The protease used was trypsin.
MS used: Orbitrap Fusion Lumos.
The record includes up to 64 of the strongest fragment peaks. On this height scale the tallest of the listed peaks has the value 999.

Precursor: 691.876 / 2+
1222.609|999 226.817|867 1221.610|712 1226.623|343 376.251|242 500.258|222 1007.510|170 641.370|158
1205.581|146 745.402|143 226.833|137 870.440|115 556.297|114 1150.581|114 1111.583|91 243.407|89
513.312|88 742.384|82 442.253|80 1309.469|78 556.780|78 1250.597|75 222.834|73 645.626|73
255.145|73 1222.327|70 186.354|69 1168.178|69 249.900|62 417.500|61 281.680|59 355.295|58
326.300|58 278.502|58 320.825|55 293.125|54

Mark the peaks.
500.258: y4+, 742.384: y6+, 870.440: y7+, 1007.510: y8+, 376.251: b1+, 513.312: b2+, 641.370: b3+, 442.253: b5++, 1111.583: b7+, 556.297: b7++, 255.145: y2-NH3+

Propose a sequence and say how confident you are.
[TMTpro]-AHQIENNPR (confident)

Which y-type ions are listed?
y4, y6, y7 and y8.

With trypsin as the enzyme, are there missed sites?
No.

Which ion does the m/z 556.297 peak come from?
The peak at m/z 556.297 comes from b7++, that is, the first 7 residues (AHQIENN), charge 2+.

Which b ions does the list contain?
b1, b2, b3, b5 and b7.